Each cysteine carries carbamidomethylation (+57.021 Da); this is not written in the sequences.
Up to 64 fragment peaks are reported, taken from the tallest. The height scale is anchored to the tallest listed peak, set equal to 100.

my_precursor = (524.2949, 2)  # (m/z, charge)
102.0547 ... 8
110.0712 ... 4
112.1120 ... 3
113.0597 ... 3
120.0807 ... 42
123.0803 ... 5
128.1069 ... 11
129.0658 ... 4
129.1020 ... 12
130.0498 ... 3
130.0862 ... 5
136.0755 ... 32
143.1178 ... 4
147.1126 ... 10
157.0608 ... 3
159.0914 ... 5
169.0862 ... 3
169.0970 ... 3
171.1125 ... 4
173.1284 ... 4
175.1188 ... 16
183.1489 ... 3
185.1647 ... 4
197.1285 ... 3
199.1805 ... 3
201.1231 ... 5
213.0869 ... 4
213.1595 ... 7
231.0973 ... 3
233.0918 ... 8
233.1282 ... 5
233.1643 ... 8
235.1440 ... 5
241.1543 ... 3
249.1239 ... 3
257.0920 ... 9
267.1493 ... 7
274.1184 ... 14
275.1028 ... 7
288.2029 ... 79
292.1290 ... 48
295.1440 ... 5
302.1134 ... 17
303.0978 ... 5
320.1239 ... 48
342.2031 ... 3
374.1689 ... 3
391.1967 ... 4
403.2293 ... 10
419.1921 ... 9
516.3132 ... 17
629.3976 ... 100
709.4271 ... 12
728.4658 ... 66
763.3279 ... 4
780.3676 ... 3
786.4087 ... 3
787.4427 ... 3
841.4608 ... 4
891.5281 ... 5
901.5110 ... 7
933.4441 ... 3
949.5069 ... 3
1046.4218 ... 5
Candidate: (ac)-NYVLIDIR [80%]
Fragment annotation: 175.1188 [y1], 288.2029 [y2], 403.2293 [y3], 516.3132 [y4], 629.3976 [y5], 728.4658 [y6], 891.5281 [y7], 157.0608 [b1], 320.1239 [b2], 419.1921 [b3], 302.1134 [b2-H2O], 303.0978 [b2-NH3], 129.0658 [a1], 292.1290 [a2], 391.1967 [a3], 185.1647 [int. VL-CO], 213.1595 [int. VL], 342.2031 [int. LID], 136.0755 [immonium Y]

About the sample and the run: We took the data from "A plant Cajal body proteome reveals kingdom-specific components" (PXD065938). The biological material was derived from Nicotiana benthamiana. Sample details: material: leaf nuclear fractions and isolated Cajal bodies; extract: fluorescence-activated sorted nuclei and particles, crosslink reversed; method: label-free, Orbitrap Exploris 480, top20 HCD; pooled peak list. The protease used was trypsin. Processing: isotope clusters collapsed and converted to charge 1; other peaks left as measured.